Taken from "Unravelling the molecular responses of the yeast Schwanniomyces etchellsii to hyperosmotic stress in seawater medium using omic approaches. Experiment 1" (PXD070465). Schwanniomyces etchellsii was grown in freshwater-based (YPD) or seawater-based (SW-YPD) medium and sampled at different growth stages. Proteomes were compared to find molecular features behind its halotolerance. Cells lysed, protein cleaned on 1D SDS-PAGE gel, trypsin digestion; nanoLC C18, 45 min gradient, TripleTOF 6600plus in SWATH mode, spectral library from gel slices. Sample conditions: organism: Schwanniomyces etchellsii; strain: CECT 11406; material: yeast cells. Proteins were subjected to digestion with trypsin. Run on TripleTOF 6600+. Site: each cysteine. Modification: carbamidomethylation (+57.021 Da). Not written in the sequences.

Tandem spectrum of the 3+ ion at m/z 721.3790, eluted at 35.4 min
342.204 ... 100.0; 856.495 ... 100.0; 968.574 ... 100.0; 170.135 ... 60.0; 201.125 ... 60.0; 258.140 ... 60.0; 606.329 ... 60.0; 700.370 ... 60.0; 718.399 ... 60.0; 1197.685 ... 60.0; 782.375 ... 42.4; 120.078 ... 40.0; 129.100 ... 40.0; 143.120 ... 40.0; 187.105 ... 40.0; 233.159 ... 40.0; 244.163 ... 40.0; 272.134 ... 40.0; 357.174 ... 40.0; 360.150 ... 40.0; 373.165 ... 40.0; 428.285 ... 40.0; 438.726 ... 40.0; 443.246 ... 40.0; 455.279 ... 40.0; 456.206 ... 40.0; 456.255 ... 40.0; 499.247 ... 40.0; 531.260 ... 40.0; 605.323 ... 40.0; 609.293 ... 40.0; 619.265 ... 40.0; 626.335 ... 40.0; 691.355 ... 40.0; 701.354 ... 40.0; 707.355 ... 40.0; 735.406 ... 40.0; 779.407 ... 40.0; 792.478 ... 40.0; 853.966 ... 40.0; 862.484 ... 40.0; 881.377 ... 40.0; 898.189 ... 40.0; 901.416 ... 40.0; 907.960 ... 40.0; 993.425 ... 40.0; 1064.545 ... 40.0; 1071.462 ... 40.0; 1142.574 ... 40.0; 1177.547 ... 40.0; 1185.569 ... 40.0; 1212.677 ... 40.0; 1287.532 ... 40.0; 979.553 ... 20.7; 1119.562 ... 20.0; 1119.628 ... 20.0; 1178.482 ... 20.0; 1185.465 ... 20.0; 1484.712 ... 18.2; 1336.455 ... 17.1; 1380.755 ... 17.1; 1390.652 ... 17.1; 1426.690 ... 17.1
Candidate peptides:
1. SGLANPNQPASFLFLGLSGSGK | low
Annotation: 258.140 [b3]; 718.399 [y8]; 782.375 [b8]; 120.078 [imm. F]; 187.105 [y2-NH3]; 605.323 [y7]; 1212.677 [y12]; 1380.755 [y14]; 1426.690 [b14-H2O]